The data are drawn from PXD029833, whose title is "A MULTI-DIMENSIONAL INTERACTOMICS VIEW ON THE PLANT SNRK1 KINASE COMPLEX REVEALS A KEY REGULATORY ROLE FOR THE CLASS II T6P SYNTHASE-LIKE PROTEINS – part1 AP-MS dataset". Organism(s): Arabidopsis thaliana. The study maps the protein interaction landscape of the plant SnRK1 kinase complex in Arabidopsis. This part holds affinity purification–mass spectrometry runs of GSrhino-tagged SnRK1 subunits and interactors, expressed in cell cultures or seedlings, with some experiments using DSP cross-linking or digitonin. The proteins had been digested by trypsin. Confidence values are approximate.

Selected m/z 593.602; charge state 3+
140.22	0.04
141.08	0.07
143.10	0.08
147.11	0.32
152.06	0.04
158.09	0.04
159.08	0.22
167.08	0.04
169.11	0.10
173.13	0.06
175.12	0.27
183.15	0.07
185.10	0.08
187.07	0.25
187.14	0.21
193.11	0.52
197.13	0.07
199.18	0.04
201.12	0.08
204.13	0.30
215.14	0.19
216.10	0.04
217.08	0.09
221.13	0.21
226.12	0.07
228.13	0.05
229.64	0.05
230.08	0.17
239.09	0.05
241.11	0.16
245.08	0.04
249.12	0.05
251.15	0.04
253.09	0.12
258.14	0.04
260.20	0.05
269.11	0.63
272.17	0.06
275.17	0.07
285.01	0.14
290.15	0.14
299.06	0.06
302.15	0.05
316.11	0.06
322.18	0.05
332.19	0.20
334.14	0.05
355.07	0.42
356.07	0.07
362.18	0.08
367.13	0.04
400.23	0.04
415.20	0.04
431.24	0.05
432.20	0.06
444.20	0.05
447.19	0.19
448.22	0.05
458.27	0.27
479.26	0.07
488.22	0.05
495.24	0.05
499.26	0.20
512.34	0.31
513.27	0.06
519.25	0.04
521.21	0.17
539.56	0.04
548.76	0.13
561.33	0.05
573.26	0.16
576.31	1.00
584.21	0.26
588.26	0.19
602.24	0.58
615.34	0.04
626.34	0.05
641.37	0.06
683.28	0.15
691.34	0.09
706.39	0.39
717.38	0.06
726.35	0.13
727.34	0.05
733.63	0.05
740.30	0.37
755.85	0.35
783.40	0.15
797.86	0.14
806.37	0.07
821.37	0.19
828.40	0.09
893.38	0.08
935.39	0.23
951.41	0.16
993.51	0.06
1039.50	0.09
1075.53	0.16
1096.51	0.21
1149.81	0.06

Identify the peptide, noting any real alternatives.
HMGEEVGPNHDPFGAGK (99%)

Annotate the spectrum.
147.11 y1
204.13 y2
275.17 y3
332.19 y4
479.26 y5
576.31 y6
691.34 y7
828.40 y8
1039.50 y10
1096.51 y11
548.76 y11^2
727.34 y14^2
755.85 y15^2
821.37 y16^2
269.11 b2
584.21 b5
683.28 b6
740.30 b7
951.41 b9
602.24 b11^2
258.14 y3-NH3
241.11 a2
302.15 internal PFG
316.11 internal GEE
367.13 internal NHD